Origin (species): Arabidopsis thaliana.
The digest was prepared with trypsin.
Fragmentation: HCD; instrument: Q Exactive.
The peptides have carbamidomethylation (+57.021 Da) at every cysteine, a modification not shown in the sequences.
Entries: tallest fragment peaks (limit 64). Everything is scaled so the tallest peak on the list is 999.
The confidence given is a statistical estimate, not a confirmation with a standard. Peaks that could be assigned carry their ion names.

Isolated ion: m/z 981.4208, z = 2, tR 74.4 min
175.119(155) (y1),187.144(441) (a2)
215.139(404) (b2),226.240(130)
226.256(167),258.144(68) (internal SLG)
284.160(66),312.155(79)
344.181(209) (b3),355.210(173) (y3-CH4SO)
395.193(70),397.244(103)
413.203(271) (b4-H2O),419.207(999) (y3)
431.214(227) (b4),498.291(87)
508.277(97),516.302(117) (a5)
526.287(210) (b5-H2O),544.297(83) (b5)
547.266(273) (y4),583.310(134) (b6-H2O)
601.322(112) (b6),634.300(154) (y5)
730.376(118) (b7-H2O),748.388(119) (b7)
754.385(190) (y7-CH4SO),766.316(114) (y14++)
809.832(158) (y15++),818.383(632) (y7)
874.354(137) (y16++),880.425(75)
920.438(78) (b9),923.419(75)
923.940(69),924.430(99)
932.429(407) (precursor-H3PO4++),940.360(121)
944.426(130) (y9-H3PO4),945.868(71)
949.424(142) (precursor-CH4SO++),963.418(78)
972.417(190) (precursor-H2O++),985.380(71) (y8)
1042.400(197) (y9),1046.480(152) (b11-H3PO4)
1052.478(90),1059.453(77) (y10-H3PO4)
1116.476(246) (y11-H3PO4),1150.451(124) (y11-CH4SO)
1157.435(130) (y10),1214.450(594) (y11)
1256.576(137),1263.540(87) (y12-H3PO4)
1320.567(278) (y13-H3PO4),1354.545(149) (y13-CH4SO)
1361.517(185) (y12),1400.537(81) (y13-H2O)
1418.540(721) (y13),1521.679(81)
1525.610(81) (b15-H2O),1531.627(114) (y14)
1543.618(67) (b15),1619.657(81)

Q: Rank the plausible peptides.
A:
- TLESLGFGDGS[Phospho]PSSQPM[Oxidation]R (high, 99%)

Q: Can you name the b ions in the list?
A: b2, b3, b4, b5, b6, b7, b9 and b15.

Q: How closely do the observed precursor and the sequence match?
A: The theoretical m/z is 981.4192, which gives an error of +1.7 ppm.